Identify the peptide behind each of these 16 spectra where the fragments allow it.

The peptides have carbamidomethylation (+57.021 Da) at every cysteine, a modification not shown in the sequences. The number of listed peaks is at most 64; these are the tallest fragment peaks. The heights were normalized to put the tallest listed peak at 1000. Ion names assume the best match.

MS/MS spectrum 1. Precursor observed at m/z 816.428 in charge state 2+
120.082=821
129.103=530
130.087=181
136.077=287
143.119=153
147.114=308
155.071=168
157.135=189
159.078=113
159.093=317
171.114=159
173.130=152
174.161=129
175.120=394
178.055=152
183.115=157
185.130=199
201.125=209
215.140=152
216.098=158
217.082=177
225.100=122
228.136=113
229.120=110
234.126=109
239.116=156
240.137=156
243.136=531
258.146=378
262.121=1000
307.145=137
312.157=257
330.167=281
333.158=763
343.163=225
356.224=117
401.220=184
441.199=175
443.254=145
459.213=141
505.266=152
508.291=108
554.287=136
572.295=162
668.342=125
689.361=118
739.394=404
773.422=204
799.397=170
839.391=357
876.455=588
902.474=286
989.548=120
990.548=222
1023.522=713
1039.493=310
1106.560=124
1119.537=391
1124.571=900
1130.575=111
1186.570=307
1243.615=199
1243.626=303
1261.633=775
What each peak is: {"120.082": "immonium F", "143.119": "a2", "171.114": "b2", "175.120": "y1", "240.137": "b3-H2O", "258.146": "b3", "508.291": "b5", "739.394": "y6", "876.455": "y7", "1023.522": "y8", "1106.560": "y9-H2O", "1124.571": "y9", "1243.615": "y10-H2O", "1261.633": "y10"}
Candidates, best first:
1. GLSIHTFHGNFFVR, 0.99
Elemental formula: C77H110N22O18
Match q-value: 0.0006
From protein: Protein transport protein Sec24A (SEC24A, O95486)
Species: Homo sapiens
Stretches of unproven order: G1-L2, G9-V13

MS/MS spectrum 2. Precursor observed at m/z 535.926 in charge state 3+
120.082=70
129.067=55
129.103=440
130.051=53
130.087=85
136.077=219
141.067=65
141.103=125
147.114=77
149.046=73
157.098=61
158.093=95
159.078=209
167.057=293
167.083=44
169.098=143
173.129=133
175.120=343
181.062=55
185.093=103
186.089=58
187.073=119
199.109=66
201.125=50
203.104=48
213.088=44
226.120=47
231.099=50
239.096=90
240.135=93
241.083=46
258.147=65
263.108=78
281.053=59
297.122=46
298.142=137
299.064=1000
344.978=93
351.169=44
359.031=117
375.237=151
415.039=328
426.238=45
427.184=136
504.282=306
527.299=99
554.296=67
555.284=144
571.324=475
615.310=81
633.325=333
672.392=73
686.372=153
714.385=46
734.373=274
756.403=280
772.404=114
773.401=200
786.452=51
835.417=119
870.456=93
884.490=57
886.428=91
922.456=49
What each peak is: {"158.093": "y1-NH3", "169.098": "b3-H2O++", "175.120": "y1", "240.135": "b2-H2O", "258.147": "b2", "298.142": "internal EPA", "375.237": "y3", "426.238": "b4", "427.184": "internal EPAE", "504.282": "y4", "555.284": "b5", "615.310": "y5-H2O", "633.325": "y5", "734.373": "y6", "835.417": "y7", "922.456": "y8"}
Candidates, best first:
1. KEPAEESTTEESLR, 0.99
Elemental formula: C65H108N18O29
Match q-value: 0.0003
From protein: Zinc finger FYVE domain-containing protein 9 (ZFYVE9, O95405)
Species: Homo sapiens
Stretches of unproven order: K1-E2, P3-A4, S12-L13

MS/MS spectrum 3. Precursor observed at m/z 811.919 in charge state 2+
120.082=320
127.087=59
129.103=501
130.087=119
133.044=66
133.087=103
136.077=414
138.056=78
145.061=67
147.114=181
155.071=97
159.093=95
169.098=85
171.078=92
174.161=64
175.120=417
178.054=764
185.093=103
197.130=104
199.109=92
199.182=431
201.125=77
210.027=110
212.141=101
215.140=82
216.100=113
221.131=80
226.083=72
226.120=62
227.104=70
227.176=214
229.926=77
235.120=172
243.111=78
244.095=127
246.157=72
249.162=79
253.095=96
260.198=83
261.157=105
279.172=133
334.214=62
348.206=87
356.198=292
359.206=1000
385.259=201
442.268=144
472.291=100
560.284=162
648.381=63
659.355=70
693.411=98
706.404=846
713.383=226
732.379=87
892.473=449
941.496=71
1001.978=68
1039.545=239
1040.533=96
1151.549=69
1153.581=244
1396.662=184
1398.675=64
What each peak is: {"120.082": "immonium F", "175.120": "y1", "185.093": "internal PS", "199.109": "internal EP-CO", "199.182": "a2", "216.100": "internal DQ-CO", "227.104": "internal EP", "227.176": "b2", "235.120": "internal PH", "243.111": "internal QN", "244.095": "internal DQ", "348.206": "internal PHI", "359.206": "y3", "472.291": "y4", "706.404": "y6", "892.473": "y8", "1039.545": "y9", "1151.549": "b10", "1153.581": "y10", "1396.662": "y12"}
Candidates, best first:
1. ILDQNFGEPHIPSR, 0.99
Elemental formula: C72H111N21O22
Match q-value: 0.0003
From protein: Phosphatase and actin regulator 4 (PHACTR4, Q8IZ21)
Species: Homo sapiens
Stretches of unproven order: D3-Q4, G7-E8, P9-H10, P12-S13

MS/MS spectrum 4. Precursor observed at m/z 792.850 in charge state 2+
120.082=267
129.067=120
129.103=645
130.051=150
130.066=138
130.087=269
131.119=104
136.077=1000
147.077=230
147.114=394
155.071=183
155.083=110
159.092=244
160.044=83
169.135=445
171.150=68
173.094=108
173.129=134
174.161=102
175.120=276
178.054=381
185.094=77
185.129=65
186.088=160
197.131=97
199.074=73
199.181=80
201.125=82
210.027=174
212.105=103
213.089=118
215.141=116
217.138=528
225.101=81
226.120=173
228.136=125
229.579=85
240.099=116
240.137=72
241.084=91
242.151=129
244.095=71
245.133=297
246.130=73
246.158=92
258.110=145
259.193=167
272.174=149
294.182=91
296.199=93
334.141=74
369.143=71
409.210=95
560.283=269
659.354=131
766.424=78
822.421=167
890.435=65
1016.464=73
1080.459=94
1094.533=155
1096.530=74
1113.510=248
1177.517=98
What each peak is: {"129.103": "y1-H2O", "130.087": "y1-NH3", "136.077": "immonium Y", "147.114": "y1", "217.138": "a2", "245.133": "b2", "1080.459": "y9", "1113.510": "y10-CH4SO", "1177.517": "y10"}
Candidates, best first:
1. LMYPDDDEAM[Oxidation]LQK, 0.90
Elemental formula: C67H105N15O25S2
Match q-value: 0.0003
From protein: Ankyrin repeat and LEM domain-containing protein 2 (ANKLE2, Q86XL3)
Species: Homo sapiens
Stretches of unproven order: L1-M2, D5-Q12

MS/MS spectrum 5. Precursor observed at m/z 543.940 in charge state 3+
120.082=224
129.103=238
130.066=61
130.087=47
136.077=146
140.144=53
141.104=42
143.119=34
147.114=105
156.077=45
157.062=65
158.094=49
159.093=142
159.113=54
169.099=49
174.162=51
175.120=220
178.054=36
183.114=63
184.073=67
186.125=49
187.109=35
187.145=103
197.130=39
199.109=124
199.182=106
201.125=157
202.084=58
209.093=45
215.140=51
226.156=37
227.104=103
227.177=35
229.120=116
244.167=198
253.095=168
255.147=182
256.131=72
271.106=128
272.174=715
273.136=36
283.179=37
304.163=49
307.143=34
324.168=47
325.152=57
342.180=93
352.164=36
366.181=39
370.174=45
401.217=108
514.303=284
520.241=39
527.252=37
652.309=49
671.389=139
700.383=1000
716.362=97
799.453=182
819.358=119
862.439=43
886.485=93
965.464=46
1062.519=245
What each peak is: {"129.103": "y1-H2O", "130.087": "y1-NH3", "136.077": "immonium Y", "147.114": "y1", "201.125": "a2", "226.156": "y2-H2O", "229.120": "b2", "244.167": "y2", "965.464": "y8", "1062.519": "y9"}
Candidates, best first:
1. LDLPEPGKEDEYPK, 0.90
Elemental formula: C73H112N16O26
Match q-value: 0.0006
From protein: USP6 N-terminal-like protein (USP6NL, Q92738)
Species: Homo sapiens
Stretches of unproven order: L1-D2, L3-E5, G7-Y12

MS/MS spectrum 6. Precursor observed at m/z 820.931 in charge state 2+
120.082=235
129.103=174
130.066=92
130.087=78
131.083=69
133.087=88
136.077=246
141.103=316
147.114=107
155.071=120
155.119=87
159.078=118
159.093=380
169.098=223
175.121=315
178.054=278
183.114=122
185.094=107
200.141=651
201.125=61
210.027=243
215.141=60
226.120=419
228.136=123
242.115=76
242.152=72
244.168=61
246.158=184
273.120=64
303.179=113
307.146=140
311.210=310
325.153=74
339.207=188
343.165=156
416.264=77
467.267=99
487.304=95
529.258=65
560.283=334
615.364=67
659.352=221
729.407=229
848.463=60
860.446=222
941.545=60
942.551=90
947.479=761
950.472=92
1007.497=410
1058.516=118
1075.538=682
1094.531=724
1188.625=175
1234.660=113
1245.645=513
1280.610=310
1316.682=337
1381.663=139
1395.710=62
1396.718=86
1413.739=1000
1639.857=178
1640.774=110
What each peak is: {"141.103": "internal PA-CO", "169.098": "internal PA", "175.121": "y1", "200.141": "a2", "226.120": "internal PAG", "228.136": "b2", "242.152": "internal LQ", "303.179": "y2", "339.207": "internal IPAG", "416.264": "y3", "467.267": "internal PAGLQ", "487.304": "y4", "615.364": "y5", "729.407": "y6", "860.446": "y7", "947.479": "y8", "1058.516": "y9-NH3", "1075.538": "y9", "1188.625": "y10", "1245.645": "y11", "1316.682": "y12", "1396.718": "y13-NH3", "1413.739": "y13"}
Candidates, best first:
1. NIPAGLQSMNQALQR, 0.99
Elemental formula: C68H117N23O22S
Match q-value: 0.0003
From protein: Rab-like protein 6 (RABL6, Q3YEC7)
Species: Homo sapiens
Stretches of unproven order: N1-I2

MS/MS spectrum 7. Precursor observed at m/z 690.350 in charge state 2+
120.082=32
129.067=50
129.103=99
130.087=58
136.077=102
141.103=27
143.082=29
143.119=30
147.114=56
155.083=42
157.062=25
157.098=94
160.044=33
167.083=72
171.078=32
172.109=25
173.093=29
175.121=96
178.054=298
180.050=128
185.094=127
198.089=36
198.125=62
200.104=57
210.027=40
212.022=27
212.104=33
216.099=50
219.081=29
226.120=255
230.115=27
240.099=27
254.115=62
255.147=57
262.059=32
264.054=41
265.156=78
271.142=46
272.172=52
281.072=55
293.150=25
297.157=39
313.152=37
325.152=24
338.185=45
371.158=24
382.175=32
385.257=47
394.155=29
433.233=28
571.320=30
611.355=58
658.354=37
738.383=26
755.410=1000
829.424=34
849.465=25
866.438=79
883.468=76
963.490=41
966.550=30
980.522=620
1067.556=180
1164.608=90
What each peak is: {"129.067": "b2", "157.098": "internal SP-CO", "167.083": "internal SP-H2O", "175.121": "y1", "185.094": "internal SP", "198.089": "b3-H2O", "198.125": "internal PQ-CO", "216.099": "b3", "226.120": "internal PQ", "255.147": "y2-NH3", "272.172": "y2", "313.152": "b4", "371.158": "internal PSGE", "382.175": "b5-H2O", "385.257": "y3", "433.233": "y8-H2O++", "571.320": "y5", "658.354": "y6", "738.383": "y7-NH3", "755.410": "y7", "866.438": "y8-NH3", "883.468": "y8", "963.490": "y9-NH3", "980.522": "y9", "1067.556": "y10", "1164.608": "y11"}
Candidates, best first:
1. AGSPSPQPSGELPR, 0.99
Elemental formula: C58H94N18O21
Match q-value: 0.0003
From protein: Rho GTPase-activating protein 45 (ARHGAP45, Q92619)
Species: Homo sapiens
Stretches of unproven order: A1-G2, G10-E11

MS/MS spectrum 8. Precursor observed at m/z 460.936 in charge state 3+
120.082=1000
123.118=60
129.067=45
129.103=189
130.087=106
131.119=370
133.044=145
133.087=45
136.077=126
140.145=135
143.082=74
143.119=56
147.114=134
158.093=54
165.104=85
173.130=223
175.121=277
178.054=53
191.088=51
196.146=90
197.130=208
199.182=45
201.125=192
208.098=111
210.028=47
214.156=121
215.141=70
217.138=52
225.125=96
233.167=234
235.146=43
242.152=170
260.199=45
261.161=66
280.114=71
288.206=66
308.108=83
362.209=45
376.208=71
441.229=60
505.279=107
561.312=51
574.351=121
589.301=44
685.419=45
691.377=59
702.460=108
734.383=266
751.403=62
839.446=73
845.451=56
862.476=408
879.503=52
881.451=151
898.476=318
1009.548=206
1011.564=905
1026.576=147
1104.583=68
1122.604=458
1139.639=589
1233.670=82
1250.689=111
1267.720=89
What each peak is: {"120.082": "immonium F", "129.103": "y1-H2O", "130.087": "y1-NH3", "133.044": "immonium C(cam)", "147.114": "y1", "214.156": "a2", "225.125": "b2-NH3", "242.152": "b2", "505.279": "y7-NH3++", "862.476": "y6-NH3", "879.503": "y6", "1009.548": "y7-NH3", "1026.576": "y7", "1250.689": "y9-NH3", "1267.720": "y9"}
Candidates, best first:
1. LQLFCFRLRK, 0.99
Elemental formula: C64H105N19O13S
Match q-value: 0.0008
From protein: Gamma-interferon-inducible protein 16 (IFI16, Q16666)
Species: Homo sapiens
Stretches of unproven order: C5-R9

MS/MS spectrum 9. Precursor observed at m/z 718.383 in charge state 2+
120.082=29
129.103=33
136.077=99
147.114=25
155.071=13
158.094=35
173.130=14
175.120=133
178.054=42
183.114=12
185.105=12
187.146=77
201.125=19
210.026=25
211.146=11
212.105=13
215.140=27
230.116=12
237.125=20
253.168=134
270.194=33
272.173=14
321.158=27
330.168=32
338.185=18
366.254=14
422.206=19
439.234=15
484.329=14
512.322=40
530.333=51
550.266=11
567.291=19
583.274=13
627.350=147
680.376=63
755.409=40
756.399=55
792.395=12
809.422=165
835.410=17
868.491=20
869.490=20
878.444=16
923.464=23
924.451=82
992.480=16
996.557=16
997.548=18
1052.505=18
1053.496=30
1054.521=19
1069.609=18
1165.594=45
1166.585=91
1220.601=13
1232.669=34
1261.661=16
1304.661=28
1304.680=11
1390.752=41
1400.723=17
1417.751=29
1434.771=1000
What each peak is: {"136.077": "immonium Y", "158.094": "y1-NH3", "175.120": "y1", "321.158": "y2-NH3", "338.185": "y2", "627.350": "b5", "680.376": "y4", "756.399": "b6", "792.395": "y5-NH3", "809.422": "y5", "1261.661": "b9"}
Candidates, best first:
1. QLKAWEWRYR, 0.70

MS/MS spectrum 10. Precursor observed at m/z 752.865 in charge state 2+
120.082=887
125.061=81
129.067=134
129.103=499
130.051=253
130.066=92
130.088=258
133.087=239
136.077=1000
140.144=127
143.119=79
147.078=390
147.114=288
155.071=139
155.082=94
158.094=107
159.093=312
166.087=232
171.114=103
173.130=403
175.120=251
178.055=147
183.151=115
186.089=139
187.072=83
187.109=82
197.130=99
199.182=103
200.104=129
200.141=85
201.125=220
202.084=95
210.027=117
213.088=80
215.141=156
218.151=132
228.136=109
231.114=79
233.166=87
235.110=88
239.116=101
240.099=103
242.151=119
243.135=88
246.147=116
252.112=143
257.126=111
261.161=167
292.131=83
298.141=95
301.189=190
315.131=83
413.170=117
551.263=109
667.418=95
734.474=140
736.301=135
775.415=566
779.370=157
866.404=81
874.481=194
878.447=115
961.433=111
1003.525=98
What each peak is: {"120.082": "immonium F", "158.094": "y1-NH3", "175.120": "y1", "187.072": "b2", "775.415": "y6", "874.481": "y7", "1003.525": "y8"}
Candidates, best first:
1. GEDSLEVPVEQFR, 0.90
Elemental formula: C65H101N17O24
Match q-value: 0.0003
From protein: Phosphatidylinositol-3,5-bisphosphate 3-phosphatase MTMR3 (MTMR3, Q13615)
Species: Homo sapiens
Stretches of unproven order: G1-E2, D3-L5, P8-F12

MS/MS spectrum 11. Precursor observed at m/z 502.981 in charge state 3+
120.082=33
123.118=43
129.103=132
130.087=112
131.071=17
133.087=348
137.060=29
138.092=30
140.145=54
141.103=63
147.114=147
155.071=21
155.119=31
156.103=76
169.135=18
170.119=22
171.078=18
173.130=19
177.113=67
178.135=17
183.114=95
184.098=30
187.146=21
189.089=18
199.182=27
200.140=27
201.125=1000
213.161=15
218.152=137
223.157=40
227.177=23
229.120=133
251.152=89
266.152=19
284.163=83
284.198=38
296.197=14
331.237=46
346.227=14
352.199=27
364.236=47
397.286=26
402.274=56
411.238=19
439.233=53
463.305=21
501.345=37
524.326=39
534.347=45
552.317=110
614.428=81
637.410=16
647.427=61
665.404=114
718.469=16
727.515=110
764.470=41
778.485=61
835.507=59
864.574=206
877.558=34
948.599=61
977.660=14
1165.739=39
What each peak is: {"129.103": "y1-H2O", "130.087": "y1-NH3", "147.114": "y1", "171.078": "internal ST-H2O", "189.089": "internal ST", "199.182": "internal LL-CO", "200.140": "y2-H2O", "201.125": "a2", "213.161": "internal LV", "218.152": "y2", "223.157": "internal LH-CO", "227.177": "internal LL", "229.120": "b2", "251.152": "internal LH", "284.198": "internal LVA", "331.237": "y3", "352.199": "internal TLH", "364.236": "internal LHL", "397.286": "internal LLVA", "402.274": "y4", "439.233": "internal STLH", "463.305": "internal HLLV", "501.345": "y5", "614.428": "y6", "727.515": "y7", "864.574": "y8", "977.660": "y9", "1165.739": "y11"}
Candidates, best first:
1. DLLSTLHLLVALAK, 0.99
Elemental formula: C70H123N17O19
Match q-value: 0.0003
From protein: Gamma-parvin (PARVG, Q9HBI0)
Species: Homo sapiens
Stretches of unproven order: D1-L2, S4-T5

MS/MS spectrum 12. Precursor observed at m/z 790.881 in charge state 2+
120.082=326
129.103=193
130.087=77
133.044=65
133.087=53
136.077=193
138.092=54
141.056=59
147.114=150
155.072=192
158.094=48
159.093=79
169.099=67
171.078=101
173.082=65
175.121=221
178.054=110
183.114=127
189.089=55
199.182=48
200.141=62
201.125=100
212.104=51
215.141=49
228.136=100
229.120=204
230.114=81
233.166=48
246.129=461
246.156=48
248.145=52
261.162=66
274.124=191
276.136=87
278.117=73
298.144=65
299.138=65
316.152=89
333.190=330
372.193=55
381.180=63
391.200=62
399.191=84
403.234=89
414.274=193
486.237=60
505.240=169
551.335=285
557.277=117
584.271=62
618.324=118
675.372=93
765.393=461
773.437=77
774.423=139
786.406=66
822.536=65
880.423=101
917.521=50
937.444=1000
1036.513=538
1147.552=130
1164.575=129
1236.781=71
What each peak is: {"120.082": "immonium F", "158.094": "y1-NH3", "171.078": "internal ST-H2O", "175.121": "y1", "189.089": "internal ST", "200.141": "internal QV-CO", "201.125": "a2", "212.104": "internal TQ-H2O", "228.136": "internal QV", "229.120": "b2", "230.114": "internal TQ", "233.166": "internal FL-CO", "246.156": "y2", "261.162": "internal FL", "298.144": "b3-H2O", "316.152": "b3", "333.190": "y3", "399.191": "b4-H2O", "505.240": "y5", "618.324": "y6", "765.393": "y7", "880.423": "y8", "937.444": "y9", "1036.513": "y10", "1147.552": "y11-NH3", "1164.575": "y11"}
Candidates, best first:
1. LDSTQVGDFLGDSAR, 0.99
Elemental formula: C66H105N19O26
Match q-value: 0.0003
From protein: Brefeldin A-inhibited guanine nucleotide-exchange protein 2 (ARFGEF2, Q9Y6D5)
Species: Homo sapiens
Stretches of unproven order: L1-D2, G11-D12

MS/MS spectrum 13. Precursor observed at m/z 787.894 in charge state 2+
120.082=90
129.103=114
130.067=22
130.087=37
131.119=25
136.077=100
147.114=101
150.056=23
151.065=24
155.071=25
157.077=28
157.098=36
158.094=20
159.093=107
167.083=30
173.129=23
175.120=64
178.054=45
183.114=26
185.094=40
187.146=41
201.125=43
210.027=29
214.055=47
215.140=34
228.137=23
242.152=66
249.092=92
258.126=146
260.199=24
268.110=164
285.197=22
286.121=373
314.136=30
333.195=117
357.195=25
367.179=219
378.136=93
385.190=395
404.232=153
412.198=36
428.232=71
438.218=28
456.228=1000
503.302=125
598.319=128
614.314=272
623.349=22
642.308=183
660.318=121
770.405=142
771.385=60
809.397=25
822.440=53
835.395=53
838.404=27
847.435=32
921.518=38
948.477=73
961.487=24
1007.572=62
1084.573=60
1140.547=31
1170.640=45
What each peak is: {"120.082": "immonium F", "129.103": "y1-H2O", "130.087": "y1-NH3", "136.077": "immonium Y", "147.114": "y1", "185.094": "b2-CH4SO", "249.092": "b2", "260.199": "y2", "314.136": "b3-CH4SO", "378.136": "b3", "623.349": "y5", "822.440": "y7", "921.518": "y8", "1084.573": "y9"}
Candidates, best first:
1. TM[Oxidation]EIYVAQFSEIK, 0.90
Elemental formula: C71H111N15O23S
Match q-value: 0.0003
From protein: Bridging integrator 2 (BIN2, Q9UBW5)
Species: Homo sapiens
Stretches of unproven order: T1-M2, A7-Q8, F9-E11

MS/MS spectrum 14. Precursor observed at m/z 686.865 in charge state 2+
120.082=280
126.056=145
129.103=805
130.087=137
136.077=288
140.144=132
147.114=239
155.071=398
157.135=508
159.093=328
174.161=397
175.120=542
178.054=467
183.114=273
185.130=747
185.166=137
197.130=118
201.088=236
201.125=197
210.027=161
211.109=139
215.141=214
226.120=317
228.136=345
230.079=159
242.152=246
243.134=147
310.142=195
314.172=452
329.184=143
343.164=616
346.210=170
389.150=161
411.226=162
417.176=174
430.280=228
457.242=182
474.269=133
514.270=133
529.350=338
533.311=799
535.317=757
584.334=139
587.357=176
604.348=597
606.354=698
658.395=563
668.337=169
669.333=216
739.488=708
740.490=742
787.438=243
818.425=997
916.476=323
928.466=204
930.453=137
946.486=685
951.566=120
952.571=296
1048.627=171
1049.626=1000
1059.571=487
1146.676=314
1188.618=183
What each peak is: {"157.135": "a2", "175.120": "y1", "185.130": "b2", "242.152": "internal VAA", "314.172": "b3", "389.150": "internal CEV", "430.280": "y4", "529.350": "y5", "658.395": "y6", "818.425": "y7", "946.486": "y8", "1059.571": "y9", "1188.618": "y10"}
Candidates, best first:
1. LAELQCEVAALR, 0.99
Elemental formula: C58H101N17O19S
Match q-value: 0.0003
From protein: RAS protein activator like-3 (RASAL3, Q86YV0)
Species: Homo sapiens
Stretches of unproven order: L1-A2, A9-L11

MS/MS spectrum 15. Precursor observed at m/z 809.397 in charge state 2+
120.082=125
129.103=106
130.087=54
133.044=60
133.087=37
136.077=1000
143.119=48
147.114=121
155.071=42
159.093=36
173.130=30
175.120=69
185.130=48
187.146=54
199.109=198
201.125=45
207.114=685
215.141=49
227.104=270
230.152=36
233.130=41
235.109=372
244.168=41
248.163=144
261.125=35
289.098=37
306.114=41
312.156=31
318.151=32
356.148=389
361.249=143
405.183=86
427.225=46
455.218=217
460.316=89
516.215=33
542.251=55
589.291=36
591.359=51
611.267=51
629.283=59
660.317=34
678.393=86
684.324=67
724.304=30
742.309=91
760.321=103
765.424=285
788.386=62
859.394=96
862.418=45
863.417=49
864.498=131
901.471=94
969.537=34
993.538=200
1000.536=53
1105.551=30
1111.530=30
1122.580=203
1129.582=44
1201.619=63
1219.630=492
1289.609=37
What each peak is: {"120.082": "immonium F", "129.103": "y1-H2O", "130.087": "y1-NH3", "136.077": "immonium Y", "147.114": "y1", "187.146": "internal LT-CO", "199.109": "internal PE-CO", "207.114": "a2", "215.141": "internal LT", "227.104": "internal PE", "230.152": "y2-H2O", "233.130": "internal YP-CO", "235.109": "b2", "248.163": "y2", "261.125": "internal YP", "306.114": "internal SSM", "318.151": "internal SMV", "356.148": "internal PEE", "361.249": "y3", "405.183": "internal VSSM", "455.218": "internal PEEV", "460.316": "y4", "542.251": "internal PEEVS", "591.359": "y5", "629.283": "internal PEEVSS", "678.393": "y6", "765.424": "y7", "864.498": "y8", "993.538": "y9", "1105.551": "y10-NH3", "1122.580": "y10", "1201.619": "y11-H2O", "1219.630": "y11"}
Candidates, best first:
1. SFYPEEVSSMVLTK selected as M+1, 0.90
Elemental formula: C73H113N15O24S
Stretches of unproven order: S1-F2

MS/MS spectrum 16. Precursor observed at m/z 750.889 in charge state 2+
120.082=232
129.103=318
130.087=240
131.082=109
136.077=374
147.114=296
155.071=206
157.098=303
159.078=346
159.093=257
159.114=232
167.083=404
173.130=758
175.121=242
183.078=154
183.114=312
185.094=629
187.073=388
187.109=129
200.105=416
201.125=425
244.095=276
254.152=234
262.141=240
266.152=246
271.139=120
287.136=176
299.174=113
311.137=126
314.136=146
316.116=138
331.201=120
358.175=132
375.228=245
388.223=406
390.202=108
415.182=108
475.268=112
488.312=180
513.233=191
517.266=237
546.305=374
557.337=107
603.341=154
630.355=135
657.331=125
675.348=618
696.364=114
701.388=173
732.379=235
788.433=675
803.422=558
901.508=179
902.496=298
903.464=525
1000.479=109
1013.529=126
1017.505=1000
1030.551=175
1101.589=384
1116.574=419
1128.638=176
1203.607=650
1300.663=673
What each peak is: {"131.082": "internal AS-CO", "157.098": "internal PS-CO", "159.078": "internal AS", "159.114": "internal SV-CO", "167.083": "internal PS-H2O", "173.130": "a2", "175.121": "y1", "183.114": "b2-H2O", "185.094": "internal PS", "187.109": "internal SV", "201.125": "b2", "475.268": "y4", "513.233": "internal PSVND", "546.305": "y5", "657.331": "y6-H2O", "675.348": "y6", "788.433": "y7", "903.464": "y8", "1000.479": "y9-NH3", "1017.505": "y9", "1116.574": "y10", "1203.607": "y11", "1300.663": "y12"}
Candidates, best first:
1. SLPSVNDIEASVNR, 0.99
Elemental formula: C62H105N19O24
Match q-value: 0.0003
From protein: Centrosome-associated protein 350 (CEP350, Q5VT06)
Species: Homo sapiens
Stretches of unproven order: S1-L2, S11-N13

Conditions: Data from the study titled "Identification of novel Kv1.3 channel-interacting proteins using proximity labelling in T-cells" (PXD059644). The sample was sourced from Homo sapiens. Proximity-labelling proteomics to find proteins interacting with the Kv1.3 potassium channel in Jurkat T cells. TurboID was fused to the N or C terminus of Kv1.3, or to a C-terminal fusion lacking the PDZ-binding motif, and stably expressed. Biotinylated proteins (streptavidin pull-down) and whole-cell proteomes were compared with untransduced control cells (n=3 per group). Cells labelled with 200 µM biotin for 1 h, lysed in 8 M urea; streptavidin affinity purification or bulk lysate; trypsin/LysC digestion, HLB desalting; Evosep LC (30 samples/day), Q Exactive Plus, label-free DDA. Digestion: trypsin. Where isotope peaks gave a fragment's charge, it was converted to its singly charged m/z.